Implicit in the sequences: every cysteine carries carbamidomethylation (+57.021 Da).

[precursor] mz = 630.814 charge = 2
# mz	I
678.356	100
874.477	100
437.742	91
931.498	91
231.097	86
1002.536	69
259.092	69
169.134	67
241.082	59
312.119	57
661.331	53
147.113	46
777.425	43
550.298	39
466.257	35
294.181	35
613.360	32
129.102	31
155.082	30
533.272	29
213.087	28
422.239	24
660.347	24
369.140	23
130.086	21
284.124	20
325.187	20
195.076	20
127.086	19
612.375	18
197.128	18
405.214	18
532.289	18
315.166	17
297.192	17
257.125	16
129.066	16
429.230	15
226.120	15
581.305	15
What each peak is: 127.086 [internal GP-CO], 129.066 [internal AG], 129.102 [y1-H2O], 130.086 [y1-NH3], 147.113 [y1], 155.082 [internal GP], 169.134 [internal PV-CO], 197.128 [internal PV], 226.120 [internal AGP], 231.097 [a2], 241.082 [b2-H2O], 257.125 [internal QQ], 259.092 [b2], 294.181 [y2], 312.119 [b3-H2O], 325.187 [internal PVQ], 369.140 [b4-H2O], 405.214 [y3-NH3], 422.239 [y3], 429.230 [y7-NH3²⁺], 437.742 [y7²⁺], 466.257 [y8²⁺], 532.289 [y4-H2O], 533.272 [y4-NH3], 550.298 [y4], 581.305 [internal PVQQQ], 661.331 [y5-NH3], 678.356 [y5], 777.425 [y6], 874.477 [y7], 931.498 [y8], 1002.536 [y9]
Call: EEAGPVQQQFK
Probability correct: 99%
Lower-ranked matches: -
Elemental formula: C55H85N15O19 | Intensity explained: 89% | Backbone bonds with an ion: 9 of 10 | Precursor neutral mass: 1259.613 Da | Order taken from the database: none

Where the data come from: Sample conditions: organism: Metallosphaera javensis; material: whole cells; treatment: none (host monoculture). Digestion was done with trypsin. The instrument was Orbitrap Exploris 480, and the fragmentation method was HCD.